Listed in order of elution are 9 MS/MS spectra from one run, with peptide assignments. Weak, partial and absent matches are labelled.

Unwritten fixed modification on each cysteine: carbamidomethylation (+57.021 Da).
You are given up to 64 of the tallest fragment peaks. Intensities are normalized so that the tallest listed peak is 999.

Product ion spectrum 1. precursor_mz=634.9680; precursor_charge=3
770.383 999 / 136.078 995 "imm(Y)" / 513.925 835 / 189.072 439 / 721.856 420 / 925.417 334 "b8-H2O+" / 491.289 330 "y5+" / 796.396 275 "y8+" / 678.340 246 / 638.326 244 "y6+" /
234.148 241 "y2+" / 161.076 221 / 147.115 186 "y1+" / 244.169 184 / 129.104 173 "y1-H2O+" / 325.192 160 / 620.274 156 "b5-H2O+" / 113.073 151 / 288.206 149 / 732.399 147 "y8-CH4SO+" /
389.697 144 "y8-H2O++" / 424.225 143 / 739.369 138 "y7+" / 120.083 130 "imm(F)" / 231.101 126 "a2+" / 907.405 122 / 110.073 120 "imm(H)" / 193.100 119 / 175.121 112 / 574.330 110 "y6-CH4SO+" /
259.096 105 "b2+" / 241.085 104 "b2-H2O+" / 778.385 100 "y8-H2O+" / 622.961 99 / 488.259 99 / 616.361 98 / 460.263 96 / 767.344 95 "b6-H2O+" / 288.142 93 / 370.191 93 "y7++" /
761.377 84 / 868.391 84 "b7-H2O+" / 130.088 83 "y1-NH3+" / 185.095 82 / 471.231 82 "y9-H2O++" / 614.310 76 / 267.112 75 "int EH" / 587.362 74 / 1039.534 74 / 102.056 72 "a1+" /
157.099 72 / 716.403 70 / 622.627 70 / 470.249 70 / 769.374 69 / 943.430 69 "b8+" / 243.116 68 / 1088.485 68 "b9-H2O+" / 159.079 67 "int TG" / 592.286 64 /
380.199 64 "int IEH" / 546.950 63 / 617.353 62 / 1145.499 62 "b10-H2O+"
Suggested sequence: EEIEHFTGYGTM[+15.9949]GSISK with an M+1 precursor
Conf.: near certain, 99%

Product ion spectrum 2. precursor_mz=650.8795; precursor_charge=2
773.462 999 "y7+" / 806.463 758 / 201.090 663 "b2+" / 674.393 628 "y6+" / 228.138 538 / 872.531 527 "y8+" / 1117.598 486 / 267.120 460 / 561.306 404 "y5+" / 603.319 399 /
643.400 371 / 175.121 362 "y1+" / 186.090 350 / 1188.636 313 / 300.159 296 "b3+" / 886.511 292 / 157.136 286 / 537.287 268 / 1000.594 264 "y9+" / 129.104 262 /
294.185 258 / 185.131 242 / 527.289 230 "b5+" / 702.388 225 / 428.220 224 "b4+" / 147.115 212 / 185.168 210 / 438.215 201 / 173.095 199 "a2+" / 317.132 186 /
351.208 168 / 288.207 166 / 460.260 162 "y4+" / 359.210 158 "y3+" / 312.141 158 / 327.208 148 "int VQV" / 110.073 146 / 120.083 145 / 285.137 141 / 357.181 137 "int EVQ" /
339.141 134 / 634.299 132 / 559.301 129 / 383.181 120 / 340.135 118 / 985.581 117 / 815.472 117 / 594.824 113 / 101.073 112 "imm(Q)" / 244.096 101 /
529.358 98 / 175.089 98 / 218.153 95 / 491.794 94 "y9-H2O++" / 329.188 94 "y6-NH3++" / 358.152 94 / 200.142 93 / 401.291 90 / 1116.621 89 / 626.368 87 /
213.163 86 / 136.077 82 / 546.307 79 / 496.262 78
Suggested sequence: AEVQVVITTPSR with an M+1 precursor
Conf.: near certain, 99%

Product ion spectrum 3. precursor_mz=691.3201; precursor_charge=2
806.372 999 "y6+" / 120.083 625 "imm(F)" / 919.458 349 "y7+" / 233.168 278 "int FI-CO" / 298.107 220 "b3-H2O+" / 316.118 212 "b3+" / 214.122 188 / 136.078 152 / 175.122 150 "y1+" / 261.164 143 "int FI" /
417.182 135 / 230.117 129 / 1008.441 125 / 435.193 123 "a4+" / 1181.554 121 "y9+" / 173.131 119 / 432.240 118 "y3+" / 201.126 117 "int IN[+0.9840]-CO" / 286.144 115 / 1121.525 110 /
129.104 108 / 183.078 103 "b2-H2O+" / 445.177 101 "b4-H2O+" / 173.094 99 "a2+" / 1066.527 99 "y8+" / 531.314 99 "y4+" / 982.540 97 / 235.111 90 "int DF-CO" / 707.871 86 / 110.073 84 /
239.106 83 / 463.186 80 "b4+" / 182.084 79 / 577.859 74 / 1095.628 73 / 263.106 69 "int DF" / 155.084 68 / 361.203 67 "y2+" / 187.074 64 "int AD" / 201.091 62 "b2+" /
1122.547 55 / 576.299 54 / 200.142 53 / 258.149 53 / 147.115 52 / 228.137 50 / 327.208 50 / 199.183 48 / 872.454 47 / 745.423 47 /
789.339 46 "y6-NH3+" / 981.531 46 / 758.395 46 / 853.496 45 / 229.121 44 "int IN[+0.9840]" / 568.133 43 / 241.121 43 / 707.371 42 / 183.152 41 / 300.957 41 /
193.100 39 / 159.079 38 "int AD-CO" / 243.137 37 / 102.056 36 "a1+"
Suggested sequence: EADFIN[+0.9840]CVAWR
Conf.: near certain, 98%

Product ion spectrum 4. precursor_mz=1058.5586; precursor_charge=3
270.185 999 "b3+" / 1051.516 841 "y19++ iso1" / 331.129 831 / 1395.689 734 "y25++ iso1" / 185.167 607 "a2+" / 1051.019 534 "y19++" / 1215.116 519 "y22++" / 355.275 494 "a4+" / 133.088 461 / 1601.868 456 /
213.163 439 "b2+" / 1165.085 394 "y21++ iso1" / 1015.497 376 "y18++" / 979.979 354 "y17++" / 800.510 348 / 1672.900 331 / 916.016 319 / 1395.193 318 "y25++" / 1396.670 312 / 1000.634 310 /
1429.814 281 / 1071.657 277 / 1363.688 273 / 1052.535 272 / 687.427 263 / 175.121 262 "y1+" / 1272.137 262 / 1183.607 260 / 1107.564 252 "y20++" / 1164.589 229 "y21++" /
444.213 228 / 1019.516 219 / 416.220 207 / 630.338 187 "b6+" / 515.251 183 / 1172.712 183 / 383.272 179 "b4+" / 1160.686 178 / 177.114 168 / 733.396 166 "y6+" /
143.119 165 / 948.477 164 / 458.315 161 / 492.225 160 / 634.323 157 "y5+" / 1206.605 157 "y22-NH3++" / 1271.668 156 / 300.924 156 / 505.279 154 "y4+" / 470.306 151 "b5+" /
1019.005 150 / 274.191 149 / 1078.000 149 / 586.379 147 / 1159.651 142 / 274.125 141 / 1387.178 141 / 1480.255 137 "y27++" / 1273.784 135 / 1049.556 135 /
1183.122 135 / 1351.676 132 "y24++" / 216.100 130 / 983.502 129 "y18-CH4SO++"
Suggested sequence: VIGISCITNLAAGM[+15.9949]QATLNHEEVVETTQR with an M+2 precursor
Conf.: very likely, 85%

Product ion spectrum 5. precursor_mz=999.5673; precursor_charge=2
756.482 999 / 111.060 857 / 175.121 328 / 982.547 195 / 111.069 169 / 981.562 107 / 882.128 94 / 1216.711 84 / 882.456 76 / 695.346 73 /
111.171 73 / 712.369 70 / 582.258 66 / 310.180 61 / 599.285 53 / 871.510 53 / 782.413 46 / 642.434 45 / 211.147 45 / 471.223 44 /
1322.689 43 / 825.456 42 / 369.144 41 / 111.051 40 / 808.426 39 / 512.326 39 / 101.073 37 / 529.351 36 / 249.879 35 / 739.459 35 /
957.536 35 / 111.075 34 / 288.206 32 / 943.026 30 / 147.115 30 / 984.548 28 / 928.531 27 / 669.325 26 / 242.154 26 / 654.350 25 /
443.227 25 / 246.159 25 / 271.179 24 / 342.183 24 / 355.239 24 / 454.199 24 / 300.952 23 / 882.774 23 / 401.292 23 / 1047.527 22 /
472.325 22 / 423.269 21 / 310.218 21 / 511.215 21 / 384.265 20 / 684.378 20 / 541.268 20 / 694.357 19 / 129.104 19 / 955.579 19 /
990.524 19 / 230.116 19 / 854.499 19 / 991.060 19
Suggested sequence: none found

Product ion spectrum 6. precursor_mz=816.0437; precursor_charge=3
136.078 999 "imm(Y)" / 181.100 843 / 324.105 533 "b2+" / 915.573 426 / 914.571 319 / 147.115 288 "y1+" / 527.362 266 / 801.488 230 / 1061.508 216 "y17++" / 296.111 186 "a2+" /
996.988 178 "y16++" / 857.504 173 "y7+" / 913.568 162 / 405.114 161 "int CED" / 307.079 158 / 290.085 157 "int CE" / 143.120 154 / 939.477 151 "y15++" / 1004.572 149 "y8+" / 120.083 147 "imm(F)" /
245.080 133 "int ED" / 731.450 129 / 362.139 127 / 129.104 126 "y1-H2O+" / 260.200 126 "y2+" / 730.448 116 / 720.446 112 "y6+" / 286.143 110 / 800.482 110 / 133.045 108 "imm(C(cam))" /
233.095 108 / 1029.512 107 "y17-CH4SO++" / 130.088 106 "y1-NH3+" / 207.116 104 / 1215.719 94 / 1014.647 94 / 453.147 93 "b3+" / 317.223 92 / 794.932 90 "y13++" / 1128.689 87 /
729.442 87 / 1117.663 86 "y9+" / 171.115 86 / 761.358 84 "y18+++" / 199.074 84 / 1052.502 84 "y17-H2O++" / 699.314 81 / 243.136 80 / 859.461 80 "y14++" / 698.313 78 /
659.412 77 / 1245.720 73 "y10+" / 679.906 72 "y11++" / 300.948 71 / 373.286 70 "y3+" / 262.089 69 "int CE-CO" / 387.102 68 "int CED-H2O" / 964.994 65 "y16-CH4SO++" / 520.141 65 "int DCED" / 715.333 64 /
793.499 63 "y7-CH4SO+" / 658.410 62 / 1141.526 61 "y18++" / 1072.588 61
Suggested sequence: YCEDCEDDIQLFHSIM[+15.9949]LLK with an M+1 precursor
Conf.: near certain, 99%

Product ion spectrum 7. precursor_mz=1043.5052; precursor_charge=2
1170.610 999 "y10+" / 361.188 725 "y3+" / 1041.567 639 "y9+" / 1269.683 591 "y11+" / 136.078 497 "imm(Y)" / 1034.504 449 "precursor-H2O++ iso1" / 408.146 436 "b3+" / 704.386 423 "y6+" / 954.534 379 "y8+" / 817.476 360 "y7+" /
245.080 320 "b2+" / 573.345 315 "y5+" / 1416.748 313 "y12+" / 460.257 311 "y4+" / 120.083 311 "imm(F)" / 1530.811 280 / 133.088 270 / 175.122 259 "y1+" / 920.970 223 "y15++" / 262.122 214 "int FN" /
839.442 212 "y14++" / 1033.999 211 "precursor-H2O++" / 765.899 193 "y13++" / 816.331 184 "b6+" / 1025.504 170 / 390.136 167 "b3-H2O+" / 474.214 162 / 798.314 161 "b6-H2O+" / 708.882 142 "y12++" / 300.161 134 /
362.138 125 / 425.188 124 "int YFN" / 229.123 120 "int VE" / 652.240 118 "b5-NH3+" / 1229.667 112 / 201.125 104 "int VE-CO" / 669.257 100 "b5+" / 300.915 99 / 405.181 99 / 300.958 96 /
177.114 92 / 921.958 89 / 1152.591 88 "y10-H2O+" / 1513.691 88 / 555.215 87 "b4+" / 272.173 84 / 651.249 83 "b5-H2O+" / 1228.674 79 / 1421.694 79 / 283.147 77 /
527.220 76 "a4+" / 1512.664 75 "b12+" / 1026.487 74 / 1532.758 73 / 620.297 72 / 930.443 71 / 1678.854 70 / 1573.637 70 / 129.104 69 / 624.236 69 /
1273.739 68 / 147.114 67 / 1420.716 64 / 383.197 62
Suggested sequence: EDYFNFVESHLMLVGER with an M+1 precursor
Conf.: near certain, 99%

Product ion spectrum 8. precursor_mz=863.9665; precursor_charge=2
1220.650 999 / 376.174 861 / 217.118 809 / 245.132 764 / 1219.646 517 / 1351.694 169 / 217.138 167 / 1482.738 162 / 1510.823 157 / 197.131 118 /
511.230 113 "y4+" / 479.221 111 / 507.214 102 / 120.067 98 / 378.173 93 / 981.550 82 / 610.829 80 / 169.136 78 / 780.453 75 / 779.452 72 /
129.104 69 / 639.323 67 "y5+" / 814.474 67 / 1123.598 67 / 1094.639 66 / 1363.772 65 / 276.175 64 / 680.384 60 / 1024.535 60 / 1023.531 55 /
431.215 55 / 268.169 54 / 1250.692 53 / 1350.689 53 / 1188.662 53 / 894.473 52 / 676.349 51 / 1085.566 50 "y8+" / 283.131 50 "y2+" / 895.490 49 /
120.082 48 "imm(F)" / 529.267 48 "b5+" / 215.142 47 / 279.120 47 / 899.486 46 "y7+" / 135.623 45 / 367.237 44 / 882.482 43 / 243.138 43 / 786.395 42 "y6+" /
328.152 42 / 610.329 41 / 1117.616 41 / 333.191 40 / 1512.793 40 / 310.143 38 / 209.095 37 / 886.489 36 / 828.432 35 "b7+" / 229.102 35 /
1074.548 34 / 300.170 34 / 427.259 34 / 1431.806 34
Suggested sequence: IDQTALWLFKPMTY
Conf.: long shot, 35%
Next best: IDQTAIWLFKPMTY, long shot, 35%
Mass alone cannot separate the I and L versions.

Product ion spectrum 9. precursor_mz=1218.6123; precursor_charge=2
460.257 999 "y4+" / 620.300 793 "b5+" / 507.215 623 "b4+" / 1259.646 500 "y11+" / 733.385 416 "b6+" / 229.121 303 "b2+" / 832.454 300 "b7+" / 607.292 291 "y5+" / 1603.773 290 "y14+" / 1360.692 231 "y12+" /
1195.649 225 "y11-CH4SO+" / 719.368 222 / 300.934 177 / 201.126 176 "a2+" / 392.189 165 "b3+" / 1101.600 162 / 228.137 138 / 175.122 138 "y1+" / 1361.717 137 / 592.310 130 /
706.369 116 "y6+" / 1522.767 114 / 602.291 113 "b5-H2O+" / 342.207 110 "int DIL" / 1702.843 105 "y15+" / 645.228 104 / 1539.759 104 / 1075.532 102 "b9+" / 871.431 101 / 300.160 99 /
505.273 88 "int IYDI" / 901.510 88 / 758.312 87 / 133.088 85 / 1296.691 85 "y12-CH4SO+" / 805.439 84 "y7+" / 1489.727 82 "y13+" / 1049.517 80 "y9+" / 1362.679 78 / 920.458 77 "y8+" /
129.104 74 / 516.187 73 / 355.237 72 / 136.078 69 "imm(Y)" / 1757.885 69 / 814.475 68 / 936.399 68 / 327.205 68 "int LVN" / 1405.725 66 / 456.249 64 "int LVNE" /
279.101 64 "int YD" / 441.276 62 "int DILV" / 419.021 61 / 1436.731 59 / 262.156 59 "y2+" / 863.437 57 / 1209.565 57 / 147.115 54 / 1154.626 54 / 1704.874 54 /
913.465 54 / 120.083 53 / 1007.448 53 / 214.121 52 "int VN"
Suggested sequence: DIYDILVNETPIEDVVM[+15.9949]PTSR with an M+1 precursor
Conf.: very likely, 90%

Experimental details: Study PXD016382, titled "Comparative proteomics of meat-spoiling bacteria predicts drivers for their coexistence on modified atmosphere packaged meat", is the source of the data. Sample conditions: material: bacterial cells; medium: meat simulation medium; time: exponential growth phase. Peptides were produced with trypsin as the protease. Spectra were recorded on Q Exactive HF-X using HCD fragmentation.